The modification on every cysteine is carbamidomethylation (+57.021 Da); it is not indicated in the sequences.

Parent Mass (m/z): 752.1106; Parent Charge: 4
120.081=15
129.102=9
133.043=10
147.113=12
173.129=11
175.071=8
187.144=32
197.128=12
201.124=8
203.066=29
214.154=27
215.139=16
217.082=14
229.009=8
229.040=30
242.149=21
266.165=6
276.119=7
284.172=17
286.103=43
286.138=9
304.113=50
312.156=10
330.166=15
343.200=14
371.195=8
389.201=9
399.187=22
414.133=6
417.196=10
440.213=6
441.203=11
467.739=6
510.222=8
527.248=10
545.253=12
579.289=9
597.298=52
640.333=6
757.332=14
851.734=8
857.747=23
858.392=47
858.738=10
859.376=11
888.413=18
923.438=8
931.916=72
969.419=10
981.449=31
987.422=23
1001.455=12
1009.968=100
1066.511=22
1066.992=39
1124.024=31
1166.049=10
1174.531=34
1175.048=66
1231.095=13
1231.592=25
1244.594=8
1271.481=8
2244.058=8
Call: SDTLQITDLGVSGAREEFVETCPSEHK (prob. 0.99)
Modifications: only the fixed ones
Formula: C126H201N35O48S
Calculated monoisotopic mass: 3004.4084 Da
Mass error: +1.6 ppm
Bonds covered: 17 of 26
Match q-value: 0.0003
Order not shown by the fragments: S1-D2, G13-V19, P23-E25
Matched peaks:
120.081=15 imm F
129.102=9 y1-H2O
133.043=10 imm C(cam)
147.113=12 y1
173.129=11 ?
175.071=8 a2
187.144=32 internal TL-CO
197.128=12 internal TL-H2O
201.124=8 ?
203.066=29 b2
214.154=27 internal LQ-CO
215.139=16 internal TL
217.082=14 internal DT
229.009=8 ?
229.040=30 ?
242.149=21 internal LQ
266.165=6 ?
276.119=7 a3
284.172=17 y2
286.103=43 b3-H2O
286.138=9 internal DLG
304.113=50 b3
312.156=10 internal DTL-H2O
330.166=15 internal DTL
343.200=14 internal TLQ
371.195=8 ?
389.201=9 a4
399.187=22 b4-H2O
414.133=6 ?
417.196=10 b4
440.213=6 ?
441.203=11 ?
467.739=6 ?
510.222=8 ?
527.248=10 b5-H2O
545.253=12 b5
579.289=9 y5-H2O
597.298=52 y5
640.333=6 b6-H2O
757.332=14 y6
851.734=8 ?
857.747=23 ?
858.392=47 y7
858.738=10 ?
859.376=11 ?
888.413=18 y15++
923.438=8 ?
931.916=72 y16++
969.419=10 y8-H2O
981.449=31 y17++
987.422=23 y8
1001.455=12 y18-NH3++
1009.968=100 y18++
1066.511=22 y19++
1066.992=39 ?
1124.024=31 y20++
1166.049=10 y21-NH3++
1174.531=34 y21++
1175.048=66 ?
1231.095=13 y22++
1231.592=25 y22++ isotope
1244.594=8 b23-H2O++
1271.481=8 ?
2244.058=8 ?

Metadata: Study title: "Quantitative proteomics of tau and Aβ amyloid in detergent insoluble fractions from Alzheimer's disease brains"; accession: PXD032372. The specimen is from Homo sapiens. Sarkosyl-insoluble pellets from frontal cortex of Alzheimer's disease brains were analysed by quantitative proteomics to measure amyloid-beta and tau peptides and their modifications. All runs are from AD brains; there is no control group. Conditions of this sample: material: frontal cortex; clinical group: Alzheimer's disease. Proteins were proteolysed with trypsin. Instrument: Orbitrap Eclipse, HCD.